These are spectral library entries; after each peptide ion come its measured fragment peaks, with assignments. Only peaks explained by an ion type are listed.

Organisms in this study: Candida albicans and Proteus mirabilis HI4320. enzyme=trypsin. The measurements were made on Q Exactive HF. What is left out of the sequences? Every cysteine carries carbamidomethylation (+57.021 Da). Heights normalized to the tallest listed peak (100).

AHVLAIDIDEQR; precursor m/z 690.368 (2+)
<pre>
209.103 ... 100 = b2+,
308.171 ... 40 = b3+,
175.119 ... 39 = y1+,
660.328 ... 20 = y5+,
432.220 ... 17 = y3+,
181.108 ... 16 = a2+,
303.177 ... 15 = y2+,
1171.637 ... 15 = y10+,
1072.560 ... 14 = y9+,
959.482 ... 13 = y8+,
158.092 ... 8 = y1-NH3+
</pre>
Estimated probability: 0.99